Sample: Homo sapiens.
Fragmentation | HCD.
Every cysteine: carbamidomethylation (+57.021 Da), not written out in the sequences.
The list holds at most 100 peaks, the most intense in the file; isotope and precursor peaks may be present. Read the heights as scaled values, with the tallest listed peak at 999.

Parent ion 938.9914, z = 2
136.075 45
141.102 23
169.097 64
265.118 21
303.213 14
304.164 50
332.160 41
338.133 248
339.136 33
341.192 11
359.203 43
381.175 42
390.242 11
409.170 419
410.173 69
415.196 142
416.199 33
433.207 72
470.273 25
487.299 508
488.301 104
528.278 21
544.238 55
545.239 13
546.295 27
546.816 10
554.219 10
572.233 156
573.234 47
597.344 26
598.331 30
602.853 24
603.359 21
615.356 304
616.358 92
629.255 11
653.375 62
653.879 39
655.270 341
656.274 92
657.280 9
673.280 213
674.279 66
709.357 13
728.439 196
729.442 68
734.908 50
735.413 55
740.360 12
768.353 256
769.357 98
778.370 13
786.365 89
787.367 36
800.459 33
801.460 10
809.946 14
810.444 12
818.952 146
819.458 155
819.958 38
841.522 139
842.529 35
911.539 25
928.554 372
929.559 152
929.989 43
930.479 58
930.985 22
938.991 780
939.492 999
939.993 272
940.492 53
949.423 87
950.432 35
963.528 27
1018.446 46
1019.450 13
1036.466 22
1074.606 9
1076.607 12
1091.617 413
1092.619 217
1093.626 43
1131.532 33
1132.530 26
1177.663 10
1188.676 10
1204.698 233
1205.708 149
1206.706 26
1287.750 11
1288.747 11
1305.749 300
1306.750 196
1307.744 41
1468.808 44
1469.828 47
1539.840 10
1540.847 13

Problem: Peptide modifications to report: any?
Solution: Yes. Modification(s): cyclisation to pyroglutamate on the N-terminus.

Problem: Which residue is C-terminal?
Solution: Lysine, written K.

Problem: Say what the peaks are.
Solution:
* 303.213 = y2 +RK
* 390.242 = y3 +S
* 487.299 = y4 +P
* 615.356 = y5 +Q
* 728.439 = y6 +I
* 841.522 = y7 +L
* 928.554 = y8 +S
* 1091.617 = y9 +Y
* 1204.698 = y10 +L
* 602.853 = y10^2
* 1305.749 = y11 +T
* 653.375 = y11^2
* 1468.808 = y12 +Y
* 734.908 = y12^2
* 1539.840 = y13 +A
* 818.952 = y14^2 +P
* 338.133 = b3 +(pyro)-QEP
* 409.170 = b4 +A
* 572.233 = b5 +Y
* 673.280 = b6 +T
* 786.365 = b7 +L
* 949.423 = b8 +Y
* 1036.466 = b9 +S
* 470.273 = y4-NH3
* 597.344 = y5-H2O
* 598.331 = y5-NH3
* 809.946 = y14-H2O^2
* 554.219 = b5-H2O
* 655.270 = b6-H2O
* 768.353 = b7-H2O
* 1018.446 = b9-H2O
* 1131.532 = b10-H2O
* 381.175 = a4
* 544.238 = a5
* 929.989 = prec-H2O^2
* 930.479 = prec-NH3^2
* 938.991 = prec^2
* 141.102 = int. PA-CO
* 169.097 = int. PA
* 265.118 = int. YT
* 332.160 = int. PAY
* 341.192 = int. PSR
* 433.207 = int. PAYT
* 709.357 = int. PAYTLY
* 136.075 = imm(Y)
* 339.136 = b3 iso1
* 410.173 = b4 iso1
* 488.301 = y4 iso1
* 545.239 = a5 iso1
* 573.234 = b5 iso1
* 603.359 = y10^2 iso1
* 616.358 = y5 iso1
* 653.879 = y11^2 iso1
* 656.274 = b6-H2O iso1
* 657.280 = b6-H2O iso2
* 674.279 = b6 iso1
* 729.442 = y6 iso1
* 735.413 = y12^2 iso1
* 769.357 = b7-H2O iso1
* 787.367 = b7 iso1
* 810.444 = y14-H2O^2 iso1
* 819.458 = y14^2 iso1
* 819.958 = y14^2 iso2
* 842.529 = y7 iso1
* 929.559 = y8 iso1
* 930.985 = prec-NH3^2 iso1
* 939.492 = prec^2 iso1
* 939.993 = prec^2 iso2
* 940.492 = prec^2 iso3
* 950.432 = b8 iso1
* 1019.450 = b9-H2O iso1
* 1092.619 = y9 iso1
* 1093.626 = y9 iso2
* 1132.530 = b10-H2O iso1
* 1205.708 = y10 iso1
* 1206.706 = y10 iso2
* 1306.750 = y11 iso1
* 1307.744 = y11 iso2
* 1540.847 = y13 iso1

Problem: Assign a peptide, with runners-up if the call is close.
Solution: (pyro)-QEPAYTLYSLIQPSRK (high)

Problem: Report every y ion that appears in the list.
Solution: y2, y3, y4, y5, y6, y7, y8, y9, y10, y11, y12, y13 and y14.

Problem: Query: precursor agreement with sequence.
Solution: Calculated m/z: 938.9938; error: -2.6 ppm.

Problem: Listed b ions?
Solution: b3, b4, b5, b6, b7, b8 and b9.

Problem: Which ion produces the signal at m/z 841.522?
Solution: Peak at m/z 841.522, assigned y7: the last 7 residues (LIQPSRK), charge 1+.